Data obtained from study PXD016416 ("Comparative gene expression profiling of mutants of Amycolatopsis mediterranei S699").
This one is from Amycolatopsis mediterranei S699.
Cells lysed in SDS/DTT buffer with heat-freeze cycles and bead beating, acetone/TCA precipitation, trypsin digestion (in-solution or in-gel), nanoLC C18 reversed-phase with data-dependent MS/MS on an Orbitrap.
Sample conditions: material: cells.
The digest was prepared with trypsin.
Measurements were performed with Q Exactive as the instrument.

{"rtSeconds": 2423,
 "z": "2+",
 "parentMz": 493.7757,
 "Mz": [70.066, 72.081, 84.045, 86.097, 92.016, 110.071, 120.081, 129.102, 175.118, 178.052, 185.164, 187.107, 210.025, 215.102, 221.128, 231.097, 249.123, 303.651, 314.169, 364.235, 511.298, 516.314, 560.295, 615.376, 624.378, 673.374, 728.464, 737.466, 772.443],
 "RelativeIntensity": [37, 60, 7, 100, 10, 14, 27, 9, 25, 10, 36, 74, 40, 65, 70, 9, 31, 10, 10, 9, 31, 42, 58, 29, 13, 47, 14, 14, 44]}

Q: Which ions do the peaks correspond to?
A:
* 175.118 = y1 +R
* 560.295 = y4 +WQA
* 673.374 = y5 +I
* 772.443 = y6 +V
* 215.102 = b2 +DV
* 314.169 = b3 +V
* 187.107 = a2
* 72.081 = Imm-V
* 84.045 = Imm-Q-NH3
* 86.097 = Imm-L/I

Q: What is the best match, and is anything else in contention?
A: DVVIWQAR
How sure: secure, 98%
Also possible: none found

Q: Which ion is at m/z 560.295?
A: Peak at m/z 560.295, assigned y4: the last 4 residues (WQAR), charge 1+.